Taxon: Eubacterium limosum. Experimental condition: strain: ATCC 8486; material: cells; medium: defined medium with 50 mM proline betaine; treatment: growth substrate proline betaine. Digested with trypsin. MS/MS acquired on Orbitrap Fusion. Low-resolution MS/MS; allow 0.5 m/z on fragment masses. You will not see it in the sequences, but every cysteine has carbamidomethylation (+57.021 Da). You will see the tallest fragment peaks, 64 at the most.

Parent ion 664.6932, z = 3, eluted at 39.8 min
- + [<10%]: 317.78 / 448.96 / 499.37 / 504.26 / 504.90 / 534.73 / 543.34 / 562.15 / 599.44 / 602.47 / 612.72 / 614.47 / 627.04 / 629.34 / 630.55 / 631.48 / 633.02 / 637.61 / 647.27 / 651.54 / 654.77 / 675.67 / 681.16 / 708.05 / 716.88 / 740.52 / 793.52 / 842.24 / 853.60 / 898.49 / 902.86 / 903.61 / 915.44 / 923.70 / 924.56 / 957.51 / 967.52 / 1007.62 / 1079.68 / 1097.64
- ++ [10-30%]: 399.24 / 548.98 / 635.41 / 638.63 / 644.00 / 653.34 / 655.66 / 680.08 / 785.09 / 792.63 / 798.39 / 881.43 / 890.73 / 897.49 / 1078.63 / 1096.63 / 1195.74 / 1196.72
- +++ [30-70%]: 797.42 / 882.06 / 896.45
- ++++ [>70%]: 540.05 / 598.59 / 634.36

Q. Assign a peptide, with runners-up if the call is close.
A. IVDGLELLATAVYPDQFK
Posterior probability: 0.99
Could also be: none found

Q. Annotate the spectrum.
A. 634.36: y5+, 317.78: y5++, 797.42: y6+, 399.24: y6++, 896.45: y7+, 967.52: y8+, 534.73: y9++, 627.04: y11++, 890.73: y16++, 740.52: b7+, 853.60: b8+, 924.56: b9+, 1096.63: b11+, 548.98: b11++, 1195.74: b12+, 598.59: b12++, 680.08: b13++, 923.70: b17++, 1007.62: b10-H2O+, 1078.63: b11-H2O+, 540.05: b11-H2O++, 635.41: y5+ iso1, 798.39: y6+ iso1, 897.49: y7+ iso1, 1079.68: b11-H2O+ iso1, 1097.64: b11+ iso1, 1196.72: b12+ iso1

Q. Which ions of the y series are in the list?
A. y5, y6, y7, y8, y9, y11 and y16.

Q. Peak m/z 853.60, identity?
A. m/z 853.60 is labelled b8+, which refers to the first 8 residues (IVDGLELL), charge 1+.

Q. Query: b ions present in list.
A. b7, b8, b9, b11, b12, b13 and b17.